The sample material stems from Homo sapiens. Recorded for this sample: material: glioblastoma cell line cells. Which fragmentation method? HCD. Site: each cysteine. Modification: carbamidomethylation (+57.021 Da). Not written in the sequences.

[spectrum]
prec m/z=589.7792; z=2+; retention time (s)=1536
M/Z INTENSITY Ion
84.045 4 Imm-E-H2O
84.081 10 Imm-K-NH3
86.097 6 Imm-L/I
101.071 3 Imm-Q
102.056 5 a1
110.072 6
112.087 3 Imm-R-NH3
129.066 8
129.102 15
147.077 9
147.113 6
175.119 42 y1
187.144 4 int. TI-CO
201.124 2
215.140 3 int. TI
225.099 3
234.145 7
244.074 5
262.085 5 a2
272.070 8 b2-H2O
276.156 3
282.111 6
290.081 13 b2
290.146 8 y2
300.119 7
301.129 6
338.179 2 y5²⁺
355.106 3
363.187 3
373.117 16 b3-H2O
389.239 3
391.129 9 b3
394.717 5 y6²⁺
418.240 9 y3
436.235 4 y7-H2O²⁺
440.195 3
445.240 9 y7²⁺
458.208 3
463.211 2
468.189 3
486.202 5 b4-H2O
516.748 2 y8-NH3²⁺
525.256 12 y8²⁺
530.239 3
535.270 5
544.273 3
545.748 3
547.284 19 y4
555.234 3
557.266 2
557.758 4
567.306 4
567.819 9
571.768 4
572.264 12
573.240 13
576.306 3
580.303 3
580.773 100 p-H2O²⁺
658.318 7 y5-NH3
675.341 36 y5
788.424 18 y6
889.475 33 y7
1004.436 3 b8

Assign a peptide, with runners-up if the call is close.
ECTIQEKDR
ID confidence: near certain, 99%

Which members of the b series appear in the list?
b2, b3 and b8.

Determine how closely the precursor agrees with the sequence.
The calculated m/z is 589.7771, so the error is +3.5 ppm.

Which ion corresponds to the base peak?
The identity of the m/z 580.773 peak is p-H2O²⁺: the whole peptide after loss of water.

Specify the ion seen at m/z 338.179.
At m/z 338.179 the ion is y5²⁺, which denotes the last 5 residues (QEKDR), charge 2+.